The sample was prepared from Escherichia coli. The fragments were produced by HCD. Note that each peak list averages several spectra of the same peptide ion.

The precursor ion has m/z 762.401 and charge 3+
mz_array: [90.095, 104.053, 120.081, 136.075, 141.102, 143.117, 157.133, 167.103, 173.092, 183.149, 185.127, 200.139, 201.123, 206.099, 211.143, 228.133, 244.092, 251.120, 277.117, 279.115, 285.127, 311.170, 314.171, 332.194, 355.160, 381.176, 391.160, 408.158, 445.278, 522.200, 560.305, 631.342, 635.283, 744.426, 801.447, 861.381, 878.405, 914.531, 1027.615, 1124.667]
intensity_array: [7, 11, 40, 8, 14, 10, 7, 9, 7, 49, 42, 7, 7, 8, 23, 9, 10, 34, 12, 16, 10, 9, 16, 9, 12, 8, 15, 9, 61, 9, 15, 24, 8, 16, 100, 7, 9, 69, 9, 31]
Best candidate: MFENITAAPADPILGLADLFR(+10)
Estimated probability: 99%
Lower-ranked matches: none
Modifications: a heavy SILAC label on R21 | Theoretical neutral mass: 2284.1801 Da | Explained intensity: 88% | Protein: Aspartate aminotransferase (aspC, P00509) | Protein positions: 1-21 | Species: Escherichia coli
Labelled peaks: 104.053 is Imm-M | 120.081 is Imm-F | 173.092 is internal TA | 183.149 is internal PI-CO | 185.127 is y1 | 200.139 is internal NI-CO | 211.143 is internal PI | 228.133 is internal NI | 244.092 is internal EN | 251.120 is a2 | 277.117 is internal FE | 279.115 is b2 | 311.170 is internal AAPA | 332.194 is y2 | 355.160 is internal APAD | 381.176 is internal PADP | 391.160 is internal FEN | 408.158 is b3 | 445.278 is y3 | 522.200 is b4 | 560.305 is y4 | 631.342 is y5 | 635.283 is b5 | 744.426 is y6 | 801.447 is y7 | 861.381 is b8-NH3 | 878.405 is b8 | 914.531 is y8 | 1027.615 is y9 | 1124.667 is y10